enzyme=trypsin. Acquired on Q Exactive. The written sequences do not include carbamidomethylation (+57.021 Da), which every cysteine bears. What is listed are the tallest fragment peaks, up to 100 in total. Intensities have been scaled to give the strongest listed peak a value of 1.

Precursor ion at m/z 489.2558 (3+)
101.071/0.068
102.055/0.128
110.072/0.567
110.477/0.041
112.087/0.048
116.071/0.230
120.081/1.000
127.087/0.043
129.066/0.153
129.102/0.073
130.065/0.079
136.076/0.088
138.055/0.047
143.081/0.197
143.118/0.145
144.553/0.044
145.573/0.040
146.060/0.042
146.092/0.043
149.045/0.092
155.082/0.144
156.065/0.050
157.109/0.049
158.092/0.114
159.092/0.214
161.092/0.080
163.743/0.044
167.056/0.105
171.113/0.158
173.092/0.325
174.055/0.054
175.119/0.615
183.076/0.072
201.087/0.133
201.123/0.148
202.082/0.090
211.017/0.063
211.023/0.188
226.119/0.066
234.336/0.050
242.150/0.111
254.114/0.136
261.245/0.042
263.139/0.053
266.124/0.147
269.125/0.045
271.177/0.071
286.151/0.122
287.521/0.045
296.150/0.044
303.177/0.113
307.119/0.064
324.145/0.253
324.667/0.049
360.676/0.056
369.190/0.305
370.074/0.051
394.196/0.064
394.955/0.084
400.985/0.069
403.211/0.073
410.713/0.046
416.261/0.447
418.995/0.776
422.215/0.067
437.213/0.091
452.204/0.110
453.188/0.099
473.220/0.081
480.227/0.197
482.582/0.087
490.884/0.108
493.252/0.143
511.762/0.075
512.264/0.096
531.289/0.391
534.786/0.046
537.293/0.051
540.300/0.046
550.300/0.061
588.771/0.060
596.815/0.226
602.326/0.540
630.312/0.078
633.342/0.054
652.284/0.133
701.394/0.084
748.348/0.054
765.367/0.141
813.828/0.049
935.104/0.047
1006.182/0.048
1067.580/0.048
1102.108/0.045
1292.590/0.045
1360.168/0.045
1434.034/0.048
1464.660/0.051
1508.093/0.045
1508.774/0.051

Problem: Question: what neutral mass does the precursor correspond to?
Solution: Neutral mass = 3 × (m/z − 1.00728) = 1464.746 Da.

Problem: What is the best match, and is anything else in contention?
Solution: AEWHQLVADLQR
How sure: confident

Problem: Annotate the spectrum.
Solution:
- 175.119: y1
- 303.177: y2
- 416.261: y3
- 531.289: y4
- 602.326: y5
- 701.394: y6
- 540.300: y9++
- 633.342: y10++
- 201.087: b2
- 652.284: b5
- 765.367: b6
- 157.109: y1-H2O
- 158.092: y1-NH3
- 286.151: y2-NH3
- 183.076: b2-H2O
- 748.348: b6-NH3
- 173.092: a2
- 452.204: internal WHQ
- 453.188: internal EWH
- 101.071: immonium Q
- 102.055: immonium E
- 110.072: immonium H
- 112.087: immonium R-NH3
- 159.092: immonium W